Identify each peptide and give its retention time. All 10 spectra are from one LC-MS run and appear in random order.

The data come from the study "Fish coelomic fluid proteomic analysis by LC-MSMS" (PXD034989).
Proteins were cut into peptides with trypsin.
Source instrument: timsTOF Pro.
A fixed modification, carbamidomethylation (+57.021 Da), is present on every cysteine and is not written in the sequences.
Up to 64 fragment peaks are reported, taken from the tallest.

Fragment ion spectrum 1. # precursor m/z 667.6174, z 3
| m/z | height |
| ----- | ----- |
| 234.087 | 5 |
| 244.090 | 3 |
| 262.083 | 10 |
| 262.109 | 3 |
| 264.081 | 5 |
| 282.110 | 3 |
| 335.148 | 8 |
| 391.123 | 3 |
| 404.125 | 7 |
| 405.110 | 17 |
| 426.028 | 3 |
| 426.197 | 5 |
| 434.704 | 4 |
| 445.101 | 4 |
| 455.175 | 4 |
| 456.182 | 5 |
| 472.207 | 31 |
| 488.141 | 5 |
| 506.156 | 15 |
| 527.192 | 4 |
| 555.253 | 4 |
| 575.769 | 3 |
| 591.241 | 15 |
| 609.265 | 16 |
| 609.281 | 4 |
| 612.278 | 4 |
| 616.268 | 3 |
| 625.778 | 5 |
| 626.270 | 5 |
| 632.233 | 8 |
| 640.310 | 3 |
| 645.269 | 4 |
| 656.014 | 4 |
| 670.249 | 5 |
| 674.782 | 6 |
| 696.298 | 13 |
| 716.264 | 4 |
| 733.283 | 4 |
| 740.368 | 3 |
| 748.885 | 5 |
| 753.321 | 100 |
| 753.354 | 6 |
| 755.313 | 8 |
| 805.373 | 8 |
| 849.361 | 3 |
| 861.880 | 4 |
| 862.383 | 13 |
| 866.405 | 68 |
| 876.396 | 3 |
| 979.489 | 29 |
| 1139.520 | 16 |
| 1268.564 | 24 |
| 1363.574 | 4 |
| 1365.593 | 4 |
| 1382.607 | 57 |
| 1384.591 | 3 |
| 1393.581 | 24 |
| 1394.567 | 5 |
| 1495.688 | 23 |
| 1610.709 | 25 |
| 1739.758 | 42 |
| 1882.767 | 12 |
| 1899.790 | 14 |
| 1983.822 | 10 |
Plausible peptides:
- TCEDINECLLGSHHCR 99%
What each peak is:
| m/z | ion |
|---|---|
| 262.08 | b2 |
| 335.15 | y2 |
| 404.13 | int NEC |
| 405.11 | int CED |
| 472.21 | y3 |
| 488.14 | b4-H2O |
| 506.16 | b4 |
| 609.27 | y4 |
| 625.78 | y10-H2O++ |
| 626.27 | y10-NH3++ |
| 696.30 | y5 |
| 733.28 | b6 |
| 753.32 | y6 |
| 866.41 | y7 |
| 979.49 | y8 |
| 1139.52 | y9 |
| 1268.56 | y10 |
| 1382.61 | y11 |
| 1495.69 | y12 |
| 1610.71 | y13 |
| 1739.76 | y14 |
| 1882.77 | y15-NH3 |
| 1899.79 | y15 |
Eluted at 28.8 min

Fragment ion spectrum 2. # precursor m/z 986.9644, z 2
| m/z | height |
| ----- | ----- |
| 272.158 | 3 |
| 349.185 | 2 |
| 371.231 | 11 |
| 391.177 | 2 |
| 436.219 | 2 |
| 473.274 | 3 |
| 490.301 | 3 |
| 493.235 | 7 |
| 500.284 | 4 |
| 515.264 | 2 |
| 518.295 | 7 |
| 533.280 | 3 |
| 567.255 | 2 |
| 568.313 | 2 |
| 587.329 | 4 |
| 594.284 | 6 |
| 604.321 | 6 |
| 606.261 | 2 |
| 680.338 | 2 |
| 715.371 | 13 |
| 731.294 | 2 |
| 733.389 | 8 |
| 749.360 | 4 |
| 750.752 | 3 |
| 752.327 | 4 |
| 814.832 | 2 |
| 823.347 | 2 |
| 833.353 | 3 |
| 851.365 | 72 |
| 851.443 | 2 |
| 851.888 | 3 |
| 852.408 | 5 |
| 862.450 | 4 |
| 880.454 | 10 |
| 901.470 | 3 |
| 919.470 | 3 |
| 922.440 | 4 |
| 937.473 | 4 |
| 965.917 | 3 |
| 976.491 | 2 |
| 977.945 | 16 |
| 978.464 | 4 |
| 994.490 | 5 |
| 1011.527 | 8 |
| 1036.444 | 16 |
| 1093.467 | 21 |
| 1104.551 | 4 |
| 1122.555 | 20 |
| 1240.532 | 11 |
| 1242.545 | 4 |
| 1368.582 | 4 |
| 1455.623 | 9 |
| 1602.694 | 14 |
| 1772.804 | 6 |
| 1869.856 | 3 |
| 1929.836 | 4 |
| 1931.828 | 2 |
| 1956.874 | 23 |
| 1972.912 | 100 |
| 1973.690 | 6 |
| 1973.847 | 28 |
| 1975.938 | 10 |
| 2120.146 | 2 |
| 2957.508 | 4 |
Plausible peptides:
- SIAVFSQFGGQPCTGSSSR 99%
What each peak is:
| m/z | ion |
|---|---|
| 272.16 | b3 |
| 349.19 | y3 |
| 371.23 | b4 |
| 436.22 | y4 |
| 490.30 | a5 |
| 493.24 | y5 |
| 500.28 | b5-H2O |
| 518.30 | b5 |
| 594.28 | y6 |
| 715.37 | b7-H2O |
| 733.39 | b7 |
| 833.35 | y8-H2O |
| 851.37 | y8 |
| 862.45 | b8-H2O |
| 880.45 | b8 |
| 919.47 | b9-H2O |
| 937.47 | b9 |
| 976.49 | b10-H2O |
| 977.95 | parent-H2O++ |
| 978.46 | parent-NH3++ |
| 994.49 | b10 |
| 1036.44 | y10 |
| 1093.47 | y11 |
| 1104.55 | b11-H2O |
| 1122.56 | b11 |
| 1240.53 | y12 |
| 1368.58 | y13 |
| 1455.62 | y14 |
| 1602.69 | y15 |
| 1772.80 | y17 |
| 1972.91 | parent |
Eluted at 61.0 min

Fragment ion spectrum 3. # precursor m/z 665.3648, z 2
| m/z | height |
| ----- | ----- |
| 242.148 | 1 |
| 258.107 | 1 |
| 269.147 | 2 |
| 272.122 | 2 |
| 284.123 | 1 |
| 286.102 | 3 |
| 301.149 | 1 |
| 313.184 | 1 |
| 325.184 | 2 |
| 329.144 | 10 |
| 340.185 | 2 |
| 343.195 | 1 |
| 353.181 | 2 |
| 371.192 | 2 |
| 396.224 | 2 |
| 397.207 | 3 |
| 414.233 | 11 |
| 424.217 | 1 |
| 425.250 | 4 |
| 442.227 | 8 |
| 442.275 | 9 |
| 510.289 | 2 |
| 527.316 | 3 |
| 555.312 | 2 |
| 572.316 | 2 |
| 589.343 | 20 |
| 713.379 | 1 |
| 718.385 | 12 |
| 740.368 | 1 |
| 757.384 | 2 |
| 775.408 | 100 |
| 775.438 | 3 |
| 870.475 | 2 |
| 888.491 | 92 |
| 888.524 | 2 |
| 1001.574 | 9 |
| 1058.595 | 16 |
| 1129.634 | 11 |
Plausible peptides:
- AEAGILGEFPAVR 99%
What each peak is:
| m/z | ion |
|---|---|
| 242.15 | int AGI |
| 258.11 | int EAG |
| 272.12 | b3 |
| 301.15 | a4 |
| 329.14 | b4 |
| 371.19 | int EAGI |
| 414.23 | a5 |
| 424.22 | b5-H2O |
| 425.25 | y4-NH3 |
| 442.23 | b5 |
| 442.28 | y4 |
| 527.32 | a6 |
| 555.31 | b6 |
| 572.32 | y5-NH3 |
| 589.34 | y5 |
| 718.39 | y6 |
| 775.41 | y7 |
| 870.48 | y8-H2O |
| 888.49 | y8 |
| 1001.57 | y9 |
| 1058.60 | y10 |
| 1129.63 | y11 |
Eluted at 70.5 min

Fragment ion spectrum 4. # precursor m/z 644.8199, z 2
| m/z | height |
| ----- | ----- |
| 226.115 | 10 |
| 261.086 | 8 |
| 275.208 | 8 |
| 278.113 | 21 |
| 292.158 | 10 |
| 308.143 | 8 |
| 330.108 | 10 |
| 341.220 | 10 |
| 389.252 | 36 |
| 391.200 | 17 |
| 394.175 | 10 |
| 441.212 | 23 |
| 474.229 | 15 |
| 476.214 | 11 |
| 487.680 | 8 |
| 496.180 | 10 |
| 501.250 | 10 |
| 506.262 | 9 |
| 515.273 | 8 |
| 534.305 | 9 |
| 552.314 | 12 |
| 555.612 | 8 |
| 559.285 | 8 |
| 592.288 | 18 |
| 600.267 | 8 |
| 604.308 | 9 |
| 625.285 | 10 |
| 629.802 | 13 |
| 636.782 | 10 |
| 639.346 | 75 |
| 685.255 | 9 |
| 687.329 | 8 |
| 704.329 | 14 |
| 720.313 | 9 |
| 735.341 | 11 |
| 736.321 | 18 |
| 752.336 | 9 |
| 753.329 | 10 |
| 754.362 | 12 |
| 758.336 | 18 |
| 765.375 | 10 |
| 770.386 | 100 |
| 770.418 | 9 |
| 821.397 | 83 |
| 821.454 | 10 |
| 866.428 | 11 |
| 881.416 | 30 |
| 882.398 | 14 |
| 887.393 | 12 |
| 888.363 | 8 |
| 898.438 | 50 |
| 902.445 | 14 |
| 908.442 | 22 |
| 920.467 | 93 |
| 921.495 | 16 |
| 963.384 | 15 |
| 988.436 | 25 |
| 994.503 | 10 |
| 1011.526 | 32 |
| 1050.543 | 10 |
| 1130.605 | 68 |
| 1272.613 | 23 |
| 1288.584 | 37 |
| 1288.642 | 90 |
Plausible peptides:
- YNLQMSYNKK 99%
What each peak is:
| m/z | ion |
|---|---|
| 261.09 | b2-NH3 |
| 275.21 | y2 |
| 278.11 | b2 |
| 389.25 | y3 |
| 391.20 | b3 |
| 441.21 | y7-NH3++ |
| 501.25 | b4-H2O |
| 506.26 | y8++ |
| 534.31 | y4-H2O |
| 552.31 | y4 |
| 639.35 | y5 |
| 770.39 | y6 |
| 881.42 | y7-NH3 |
| 898.44 | y7 |
| 994.50 | y8-NH3 |
| 1011.53 | y8 |
| 1288.64 | parent |
Eluted at 23.4 min

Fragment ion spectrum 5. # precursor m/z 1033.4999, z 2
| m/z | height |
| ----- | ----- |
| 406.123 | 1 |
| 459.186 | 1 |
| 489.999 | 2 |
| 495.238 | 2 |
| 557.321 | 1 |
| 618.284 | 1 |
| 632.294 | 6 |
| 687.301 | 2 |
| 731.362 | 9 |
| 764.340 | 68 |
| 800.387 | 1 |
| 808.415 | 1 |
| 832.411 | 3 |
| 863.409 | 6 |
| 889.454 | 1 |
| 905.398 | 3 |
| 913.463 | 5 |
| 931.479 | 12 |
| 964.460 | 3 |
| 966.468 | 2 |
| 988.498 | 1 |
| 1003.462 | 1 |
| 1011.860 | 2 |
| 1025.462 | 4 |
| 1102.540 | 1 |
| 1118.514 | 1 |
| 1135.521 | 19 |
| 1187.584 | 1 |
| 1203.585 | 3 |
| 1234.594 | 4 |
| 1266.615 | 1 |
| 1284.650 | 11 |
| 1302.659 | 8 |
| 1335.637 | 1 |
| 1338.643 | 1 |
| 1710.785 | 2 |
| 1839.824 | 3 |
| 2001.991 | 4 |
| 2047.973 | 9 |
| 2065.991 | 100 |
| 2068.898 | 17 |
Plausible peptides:
- ILEEM[+15.9949]VTVGNTVPGDSSSSK 99%
What each peak is:
| m/z | ion |
|---|---|
| 495.24 | y5 |
| 632.29 | b5 |
| 731.36 | b6 |
| 764.34 | y8 |
| 832.41 | b7 |
| 863.41 | y9 |
| 913.46 | b8-H2O |
| 931.48 | b8 |
| 964.46 | y10 |
| 988.50 | b9 |
| 1102.54 | b10 |
| 1135.52 | y12 |
| 1203.59 | b11 |
| 1234.59 | y13 |
| 1284.65 | b12-H2O |
| 1302.66 | b12 |
| 1335.64 | y14 |
| 1710.79 | y17 |
| 1839.82 | y18 |
| 2065.99 | parent |
Eluted at 48.8 min

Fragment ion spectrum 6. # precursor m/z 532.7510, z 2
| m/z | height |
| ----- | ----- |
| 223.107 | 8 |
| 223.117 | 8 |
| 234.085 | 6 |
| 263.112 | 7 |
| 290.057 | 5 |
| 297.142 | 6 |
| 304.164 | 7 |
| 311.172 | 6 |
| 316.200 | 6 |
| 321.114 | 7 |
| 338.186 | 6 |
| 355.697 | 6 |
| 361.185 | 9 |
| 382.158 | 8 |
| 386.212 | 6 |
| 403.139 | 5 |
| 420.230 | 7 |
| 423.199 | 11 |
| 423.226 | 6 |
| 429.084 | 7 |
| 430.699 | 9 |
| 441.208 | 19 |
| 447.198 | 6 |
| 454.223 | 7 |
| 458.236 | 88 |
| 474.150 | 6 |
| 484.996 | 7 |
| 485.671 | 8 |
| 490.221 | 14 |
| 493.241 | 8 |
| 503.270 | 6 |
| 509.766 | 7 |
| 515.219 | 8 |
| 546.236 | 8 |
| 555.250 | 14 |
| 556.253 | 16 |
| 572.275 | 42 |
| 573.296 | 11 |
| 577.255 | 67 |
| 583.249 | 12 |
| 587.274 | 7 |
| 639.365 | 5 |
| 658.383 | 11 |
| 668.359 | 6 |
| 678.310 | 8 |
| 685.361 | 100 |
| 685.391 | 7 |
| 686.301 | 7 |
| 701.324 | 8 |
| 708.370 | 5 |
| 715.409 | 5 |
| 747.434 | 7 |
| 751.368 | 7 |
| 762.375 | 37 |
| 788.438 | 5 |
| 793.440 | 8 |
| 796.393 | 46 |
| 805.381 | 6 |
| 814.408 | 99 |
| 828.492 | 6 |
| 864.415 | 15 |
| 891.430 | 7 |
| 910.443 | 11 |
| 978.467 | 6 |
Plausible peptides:
- SYELNPEGR 99%
What each peak is:
| m/z | ion |
|---|---|
| 223.11 | a2 |
| 361.19 | y3 |
| 441.21 | y4-NH3 |
| 458.24 | y4 |
| 555.25 | y5-NH3 |
| 572.28 | y5 |
| 685.36 | y6 |
| 796.39 | y7-H2O |
| 814.41 | y7 |
Eluted at 23.8 min

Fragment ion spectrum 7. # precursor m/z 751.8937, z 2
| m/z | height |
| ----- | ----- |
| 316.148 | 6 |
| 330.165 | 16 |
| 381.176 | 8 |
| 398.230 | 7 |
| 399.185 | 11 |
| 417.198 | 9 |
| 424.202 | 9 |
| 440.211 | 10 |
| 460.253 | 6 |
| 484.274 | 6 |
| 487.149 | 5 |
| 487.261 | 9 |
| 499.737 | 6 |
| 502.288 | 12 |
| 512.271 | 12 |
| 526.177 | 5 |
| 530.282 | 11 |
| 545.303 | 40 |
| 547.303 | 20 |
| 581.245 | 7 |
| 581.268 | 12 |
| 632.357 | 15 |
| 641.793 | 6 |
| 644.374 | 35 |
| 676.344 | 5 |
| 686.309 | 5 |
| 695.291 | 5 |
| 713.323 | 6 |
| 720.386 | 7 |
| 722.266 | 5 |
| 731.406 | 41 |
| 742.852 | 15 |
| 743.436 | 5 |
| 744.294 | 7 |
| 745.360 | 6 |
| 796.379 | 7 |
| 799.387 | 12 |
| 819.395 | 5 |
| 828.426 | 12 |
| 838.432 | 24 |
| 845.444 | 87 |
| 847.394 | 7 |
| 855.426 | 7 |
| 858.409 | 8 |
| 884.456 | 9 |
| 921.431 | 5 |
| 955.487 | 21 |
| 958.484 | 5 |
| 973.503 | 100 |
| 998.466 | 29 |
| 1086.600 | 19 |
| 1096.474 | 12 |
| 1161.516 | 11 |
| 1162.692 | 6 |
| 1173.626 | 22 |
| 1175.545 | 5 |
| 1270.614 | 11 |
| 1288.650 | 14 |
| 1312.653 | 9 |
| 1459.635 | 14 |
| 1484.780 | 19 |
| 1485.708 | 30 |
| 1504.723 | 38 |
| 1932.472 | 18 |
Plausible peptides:
- TIDSLQNSVEQLR 99%
What each peak is:
| m/z | ion |
|---|---|
| 316.15 | int IDS |
| 330.17 | b3 |
| 399.19 | b4-H2O |
| 417.20 | b4 |
| 487.26 | y8++ |
| 502.29 | a5 |
| 512.27 | b5-H2O |
| 530.28 | b5 |
| 545.30 | y4 |
| 644.37 | y5 |
| 731.41 | y6 |
| 828.43 | y7-NH3 |
| 845.44 | y7 |
| 955.49 | y8-H2O |
| 958.48 | b9 |
| 973.50 | y8 |
| 1086.60 | y9 |
| 1173.63 | y10 |
| 1288.65 | y11 |
Eluted at 55.2 min

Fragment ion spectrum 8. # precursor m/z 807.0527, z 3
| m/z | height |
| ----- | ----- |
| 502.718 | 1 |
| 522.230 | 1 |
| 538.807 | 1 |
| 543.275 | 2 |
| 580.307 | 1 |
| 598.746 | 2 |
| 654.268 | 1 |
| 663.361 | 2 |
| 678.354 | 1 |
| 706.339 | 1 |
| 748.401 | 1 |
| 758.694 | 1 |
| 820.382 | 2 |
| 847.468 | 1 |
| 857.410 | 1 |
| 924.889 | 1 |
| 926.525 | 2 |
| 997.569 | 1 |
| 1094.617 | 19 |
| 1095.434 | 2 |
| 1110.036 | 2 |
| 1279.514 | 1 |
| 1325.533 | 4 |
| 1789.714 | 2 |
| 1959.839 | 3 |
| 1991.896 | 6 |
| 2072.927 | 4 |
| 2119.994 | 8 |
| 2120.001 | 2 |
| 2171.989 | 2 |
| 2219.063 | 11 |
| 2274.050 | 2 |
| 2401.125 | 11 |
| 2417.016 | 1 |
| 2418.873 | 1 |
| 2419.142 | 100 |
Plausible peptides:
- AEVKDYNCDTEPASHEILVTK 99%
What each peak is:
| m/z | ion |
|---|---|
| 522.23 | int PASHE |
| 538.81 | y10-H2O++ |
| 543.28 | b5 |
| 598.75 | b10++ |
| 654.27 | b11-H2O++ |
| 706.34 | b6 |
| 820.38 | b7 |
| 857.41 | y15++ |
| 926.53 | y8 |
| 997.57 | y9 |
| 1094.62 | y10 |
| 1095.43 | b9 |
| 1110.04 | y19++ |
| 1325.53 | b11 |
| 1959.84 | b17 |
| 1991.90 | y17 |
| 2072.93 | b18 |
| 2119.99 | y18 |
| 2171.99 | b19 |
| 2219.06 | y19 |
| 2419.14 | parent |
Eluted at 36.2 min

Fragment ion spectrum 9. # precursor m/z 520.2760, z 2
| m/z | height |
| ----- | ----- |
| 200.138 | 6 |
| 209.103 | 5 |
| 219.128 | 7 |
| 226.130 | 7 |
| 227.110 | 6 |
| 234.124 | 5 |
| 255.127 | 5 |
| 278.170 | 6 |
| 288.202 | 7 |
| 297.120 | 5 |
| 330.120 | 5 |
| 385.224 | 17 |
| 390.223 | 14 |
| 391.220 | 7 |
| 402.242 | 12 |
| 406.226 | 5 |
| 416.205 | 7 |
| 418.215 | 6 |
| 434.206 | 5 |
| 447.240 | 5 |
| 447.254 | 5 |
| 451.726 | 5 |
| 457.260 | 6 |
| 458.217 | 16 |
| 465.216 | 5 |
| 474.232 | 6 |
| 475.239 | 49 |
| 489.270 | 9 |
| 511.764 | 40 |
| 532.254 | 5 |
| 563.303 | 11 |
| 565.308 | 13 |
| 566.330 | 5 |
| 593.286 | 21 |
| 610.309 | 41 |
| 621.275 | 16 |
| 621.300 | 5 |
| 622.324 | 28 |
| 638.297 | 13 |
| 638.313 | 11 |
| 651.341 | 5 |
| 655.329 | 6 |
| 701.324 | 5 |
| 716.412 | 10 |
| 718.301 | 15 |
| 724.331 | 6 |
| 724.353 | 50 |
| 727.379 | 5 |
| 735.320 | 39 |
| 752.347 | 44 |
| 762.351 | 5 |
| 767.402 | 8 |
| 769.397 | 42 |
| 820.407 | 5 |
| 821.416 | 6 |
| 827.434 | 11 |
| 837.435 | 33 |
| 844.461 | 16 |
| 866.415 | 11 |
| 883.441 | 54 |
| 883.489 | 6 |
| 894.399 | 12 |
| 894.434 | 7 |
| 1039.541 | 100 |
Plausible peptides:
- RNFGYNLR 99%
What each peak is:
| m/z | ion |
|---|---|
| 288.20 | y2 |
| 385.22 | y3-NH3 |
| 390.22 | a3 |
| 402.24 | y3 |
| 418.22 | b3 |
| 458.22 | b4-NH3 |
| 475.24 | b4 |
| 511.76 | parent-NH3++ |
| 565.31 | y4 |
| 610.31 | a5 |
| 621.28 | b5-NH3 |
| 622.32 | y5 |
| 638.30 | b5 |
| 724.35 | a6 |
| 735.32 | b6-NH3 |
| 752.35 | b6 |
| 769.40 | y6 |
| 866.42 | y7-NH3 |
| 883.44 | y7 |
| 1039.54 | parent |
Eluted at 19.5 min

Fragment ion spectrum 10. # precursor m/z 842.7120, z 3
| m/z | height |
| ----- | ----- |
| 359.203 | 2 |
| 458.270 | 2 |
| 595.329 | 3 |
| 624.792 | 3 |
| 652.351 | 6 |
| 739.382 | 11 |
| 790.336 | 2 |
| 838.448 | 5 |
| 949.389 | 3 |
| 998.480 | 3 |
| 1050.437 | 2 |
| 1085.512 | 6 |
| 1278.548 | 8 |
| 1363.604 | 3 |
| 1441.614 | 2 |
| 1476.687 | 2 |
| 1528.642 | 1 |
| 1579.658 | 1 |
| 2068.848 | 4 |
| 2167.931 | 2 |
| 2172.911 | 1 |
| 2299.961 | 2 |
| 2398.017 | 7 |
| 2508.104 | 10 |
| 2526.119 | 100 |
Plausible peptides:
- KPQYSDDDTLDYSCVSGHVSPR 99%
What each peak is:
| m/z | ion |
|---|---|
| 359.20 | y3 |
| 458.27 | y4 |
| 595.33 | y5 |
| 624.79 | y11++ |
| 652.35 | y6 |
| 739.38 | y7 |
| 838.45 | y8 |
| 949.39 | b8 |
| 998.48 | y9 |
| 1050.44 | b9 |
| 1085.51 | y10 |
| 1278.55 | b11 |
| 1363.60 | y12 |
| 1441.61 | b12 |
| 1476.69 | y13 |
| 1528.64 | b13 |
| 2068.85 | b18 |
| 2167.93 | b19 |
| 2172.91 | y19 |
| 2398.02 | y21 |
| 2526.12 | parent |
Eluted at 40.3 min